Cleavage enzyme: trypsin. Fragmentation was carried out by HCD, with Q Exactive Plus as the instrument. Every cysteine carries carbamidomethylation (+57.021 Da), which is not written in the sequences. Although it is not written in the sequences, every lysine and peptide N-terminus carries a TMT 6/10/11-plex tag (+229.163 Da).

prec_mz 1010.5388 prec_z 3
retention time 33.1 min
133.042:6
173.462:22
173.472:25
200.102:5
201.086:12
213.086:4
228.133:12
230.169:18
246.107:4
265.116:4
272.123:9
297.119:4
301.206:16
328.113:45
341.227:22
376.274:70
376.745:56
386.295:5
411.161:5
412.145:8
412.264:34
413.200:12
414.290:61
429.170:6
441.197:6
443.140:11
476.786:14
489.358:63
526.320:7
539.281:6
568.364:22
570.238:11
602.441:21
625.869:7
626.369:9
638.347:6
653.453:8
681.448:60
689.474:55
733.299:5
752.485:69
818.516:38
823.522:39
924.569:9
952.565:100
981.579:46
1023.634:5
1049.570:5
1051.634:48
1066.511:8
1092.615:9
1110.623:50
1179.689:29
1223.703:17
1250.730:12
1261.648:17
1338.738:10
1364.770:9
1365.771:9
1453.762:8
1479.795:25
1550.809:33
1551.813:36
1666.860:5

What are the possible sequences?
1) ALPGLAAEVQANDPDDIEYESLLK - confident, 99%

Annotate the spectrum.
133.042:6 [?]
173.462:22 [?]
173.472:25 [?]
200.102:5 [int QA]
201.086:12 [int AE]
213.086:4 [int DP]
228.133:12 [int VQ]
230.169:18 [intact tag]
246.107:4 [?]
265.116:4 [?]
272.123:9 [int AAE]
297.119:4 [?]
301.206:16 [b1]
328.113:45 [int DPD]
341.227:22 [?]
376.274:70 [y1]
376.745:56 [?]
386.295:5 [a2]
411.161:5 [?]
412.145:8 [?]
412.264:34 [?]
413.200:12 [?]
414.290:61 [b2]
429.170:6 [int QAND]
441.197:6 [int PDDI]
443.140:11 [int DPDD]
476.786:14 [?]
489.358:63 [y2]
526.320:7 [?]
539.281:6 [int PGLAAE]
568.364:22 [b4]
570.238:11 [int PDDIE]
602.441:21 [y3]
625.869:7 [?]
626.369:9 [?]
638.347:6 [?]
653.453:8 [a5]
681.448:60 [b5]
689.474:55 [y4]
733.299:5 [int PDDIEY]
752.485:69 [b6]
818.516:38 [y5]
823.522:39 [b7]
924.569:9 [a8]
952.565:100 [b8]
981.579:46 [y6]
1023.634:5 [a9]
1049.570:5 [?]
1051.634:48 [b9]
1066.511:8 [?]
1092.615:9 [y7-H2O]
1110.623:50 [y7]
1179.689:29 [b10]
1223.703:17 [y8]
1250.730:12 [b11]
1261.648:17 [?]
1338.738:10 [y9]
1364.770:9 [b12]
1365.771:9 [b12 M+1]
1453.762:8 [y10]
1479.795:25 [b13]
1550.809:33 [y11]
1551.813:36 [y11 M+1]
1666.860:5 [?]

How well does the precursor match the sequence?
Error -2.1 ppm vs. calculated m/z 1010.5410.

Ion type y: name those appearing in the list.
y1, y2, y3, y4, y5, y6, y7, y8, y9, y10 and y11.

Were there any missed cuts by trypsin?
No missed cleavages.